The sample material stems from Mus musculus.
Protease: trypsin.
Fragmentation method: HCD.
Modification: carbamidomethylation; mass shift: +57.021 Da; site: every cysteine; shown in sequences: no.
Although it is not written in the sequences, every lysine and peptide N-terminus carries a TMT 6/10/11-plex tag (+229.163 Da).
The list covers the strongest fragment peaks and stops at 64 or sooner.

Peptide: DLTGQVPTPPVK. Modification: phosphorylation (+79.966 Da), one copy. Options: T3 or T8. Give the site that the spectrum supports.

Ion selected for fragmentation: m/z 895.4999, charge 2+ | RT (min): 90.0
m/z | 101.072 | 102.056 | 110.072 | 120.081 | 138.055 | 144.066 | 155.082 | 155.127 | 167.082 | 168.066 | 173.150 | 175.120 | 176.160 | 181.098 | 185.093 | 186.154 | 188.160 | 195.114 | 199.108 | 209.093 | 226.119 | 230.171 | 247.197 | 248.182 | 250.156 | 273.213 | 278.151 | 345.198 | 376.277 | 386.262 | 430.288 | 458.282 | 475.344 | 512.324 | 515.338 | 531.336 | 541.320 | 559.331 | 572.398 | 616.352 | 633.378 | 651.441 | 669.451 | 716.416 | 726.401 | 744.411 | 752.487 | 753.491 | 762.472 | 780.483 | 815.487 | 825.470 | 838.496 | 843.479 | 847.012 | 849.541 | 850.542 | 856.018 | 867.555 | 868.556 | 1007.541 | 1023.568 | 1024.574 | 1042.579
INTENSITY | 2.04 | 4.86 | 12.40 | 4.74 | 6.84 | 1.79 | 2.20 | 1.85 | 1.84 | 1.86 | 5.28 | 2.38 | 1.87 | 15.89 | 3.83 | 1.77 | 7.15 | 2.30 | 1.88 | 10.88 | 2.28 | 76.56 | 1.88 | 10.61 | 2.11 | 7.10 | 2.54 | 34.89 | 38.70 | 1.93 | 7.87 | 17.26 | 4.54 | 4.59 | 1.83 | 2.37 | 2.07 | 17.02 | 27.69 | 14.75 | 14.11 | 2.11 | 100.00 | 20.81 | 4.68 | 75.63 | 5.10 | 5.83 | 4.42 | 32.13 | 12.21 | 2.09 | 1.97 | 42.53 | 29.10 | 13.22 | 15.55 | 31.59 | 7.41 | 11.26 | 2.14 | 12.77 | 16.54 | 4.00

Take b3 at 559.331, b5 at 744.411 and b6 at 843.479: this evidence fits T8 and not T3. Site: T8. Peptide: DLTGQVPT[Phospho]PPVK.

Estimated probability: 99%
What each peak is: Q immonium at 101.072 | internal PP at 195.114 | intact tag at 230.171 | b1 at 345.198 | y1 at 376.277 | a2 at 430.288 | b2 at 458.282 | y2 at 475.344 | a3 at 531.336 | b3-H2O at 541.320 | b3 at 559.331 | y3 at 572.398 | b4 at 616.352 | y4-H2O at 651.441 | y4 at 669.451 | a5 at 716.416 | b5-H2O at 726.401 | b5 at 744.411 | y5-H3PO4 at 752.487 | a6 at 815.487 | b6-H2O at 825.470 | b6 at 843.479 | y6-H3PO4 at 849.541 | b8-H3PO4 at 1023.568